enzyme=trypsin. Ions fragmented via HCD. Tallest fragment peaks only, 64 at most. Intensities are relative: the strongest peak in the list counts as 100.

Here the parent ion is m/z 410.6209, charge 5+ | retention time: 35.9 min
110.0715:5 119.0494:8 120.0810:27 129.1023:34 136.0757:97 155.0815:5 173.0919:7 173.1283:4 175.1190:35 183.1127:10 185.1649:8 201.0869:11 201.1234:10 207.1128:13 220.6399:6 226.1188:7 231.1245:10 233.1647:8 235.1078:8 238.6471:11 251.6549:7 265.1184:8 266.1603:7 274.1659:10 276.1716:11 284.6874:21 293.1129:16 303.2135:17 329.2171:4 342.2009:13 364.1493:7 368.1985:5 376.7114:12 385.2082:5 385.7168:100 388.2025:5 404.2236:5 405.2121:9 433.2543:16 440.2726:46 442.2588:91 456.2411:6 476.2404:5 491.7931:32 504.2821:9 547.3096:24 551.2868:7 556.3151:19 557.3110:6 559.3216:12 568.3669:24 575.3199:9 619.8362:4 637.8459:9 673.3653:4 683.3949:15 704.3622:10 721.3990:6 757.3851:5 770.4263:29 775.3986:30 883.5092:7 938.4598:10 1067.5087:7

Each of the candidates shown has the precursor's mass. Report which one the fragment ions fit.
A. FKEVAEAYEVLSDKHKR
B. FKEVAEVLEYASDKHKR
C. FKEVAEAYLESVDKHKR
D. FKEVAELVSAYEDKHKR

Select A (FKEVAEAYEVLSDKHKR). Number of matched b and y ions: 25 for A, 16 for B, 19 for C and 14 for D.

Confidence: 98%
Annotated peaks: 175.1190 (y1); 303.2135 (y2); 440.2726 (y3); 220.6399 (y3(2+)); 568.3669 (y4); 284.6874 (y4(2+)); 683.3949 (y5); 342.2009 (y5(2+)); 770.4263 (y6); 385.7168 (y6(2+)); 883.5092 (y7); 442.2588 (y7(2+)); 491.7931 (y8(2+)); 556.3151 (y9(2+)); 637.8459 (y10(2+)); 673.3653 (y11(2+)); 276.1716 (b2); 405.2121 (b3); 504.2821 (b4); 575.3199 (b5); 704.3622 (b6); 775.3986 (b7); 388.2025 (b7(2+)); 938.4598 (b8); 1067.5087 (b9); 376.7114 (y6-18(2+)); 433.2543 (y7-18(2+)); 547.3096 (y9-18(2+)); 557.3110 (b5-18); 757.3851 (b7-18); 173.0919 (int. AE-28); 173.1283 (int. LS-28); 183.1127 (int. LS-18); 201.0869 (int. AE); 201.1234 (int. LS); 207.1128 (int. AY-28); 235.1078 (int. AY); 265.1184 (int. YE-28); 266.1603 (int. KH); 293.1129 (int. YE); 364.1493 (int. EAY); 110.0715 (immonium H); 120.0810 (immonium F); 136.0757 (immonium Y)